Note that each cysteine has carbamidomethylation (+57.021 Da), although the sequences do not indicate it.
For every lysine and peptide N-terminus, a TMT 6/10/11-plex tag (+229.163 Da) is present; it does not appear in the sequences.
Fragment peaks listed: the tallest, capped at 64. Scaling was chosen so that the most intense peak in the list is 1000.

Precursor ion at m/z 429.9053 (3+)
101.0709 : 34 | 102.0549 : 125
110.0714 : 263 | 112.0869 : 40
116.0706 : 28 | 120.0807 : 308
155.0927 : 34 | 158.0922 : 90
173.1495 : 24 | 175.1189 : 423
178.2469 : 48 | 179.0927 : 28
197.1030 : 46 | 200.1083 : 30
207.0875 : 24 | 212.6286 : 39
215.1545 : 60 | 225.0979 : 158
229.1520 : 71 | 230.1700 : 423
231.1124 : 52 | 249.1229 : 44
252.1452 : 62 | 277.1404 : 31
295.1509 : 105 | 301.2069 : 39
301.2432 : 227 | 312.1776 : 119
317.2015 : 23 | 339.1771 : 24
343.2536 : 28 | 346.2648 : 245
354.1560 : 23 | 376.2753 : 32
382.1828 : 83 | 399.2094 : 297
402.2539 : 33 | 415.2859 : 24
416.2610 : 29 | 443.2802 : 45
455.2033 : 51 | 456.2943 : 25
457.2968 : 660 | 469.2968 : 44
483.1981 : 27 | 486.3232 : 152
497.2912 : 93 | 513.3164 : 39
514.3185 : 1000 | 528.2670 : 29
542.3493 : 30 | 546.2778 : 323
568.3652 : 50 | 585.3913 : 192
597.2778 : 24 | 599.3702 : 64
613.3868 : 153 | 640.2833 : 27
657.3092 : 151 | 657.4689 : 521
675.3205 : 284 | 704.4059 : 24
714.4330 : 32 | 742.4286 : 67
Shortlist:
- VQGVEFSHR [confident]
Modifications: only the fixed ones | Formula: C54[13C]4H91N16[15N]O16 | Precursor mass error: +0.5 ppm | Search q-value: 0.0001 | From protein: Apolipoprotein B-100 (APOB, P04114) | Protein positions: 1859-1867 | Precursor neutral mass: 1286.694 Da
Peak annotations: 175.1189 is y_1, 312.1776 is y_2, 399.2094 is y_3, 200.1083 is y_3(2+), 546.2778 is y_4, 675.3205 is y_5, 457.2968 is b_2, 514.3185 is b_3, 613.3868 is b_4, 742.4286 is b_5, 158.0922 is y_1-NH3, 295.1509 is y_2-NH3, 382.1828 is y_3-NH3, 528.2670 is y_4-H2O, 657.3092 is y_5-H2O, 497.2912 is b_3-NH3, 301.2432 is a_1, 486.3232 is a_3, 585.3913 is a_4, 714.4330 is a_5, 197.1030 is int(SH-CO), 207.0875 is int(SH-H2O), 225.0979 is int(SH), 101.0709 is immonium Q, 102.0549 is immonium E, 110.0714 is immonium H, 112.0869 is immonium R-NH3, 120.0807 is immonium F, 230.1700 is intact tag

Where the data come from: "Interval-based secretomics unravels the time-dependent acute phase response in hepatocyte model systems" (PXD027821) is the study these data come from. The biological material was derived from Homo sapiens. The sample: material: secretome (cell culture supernatant). Digestion enzyme: trypsin. The measurements were made on Q Exactive.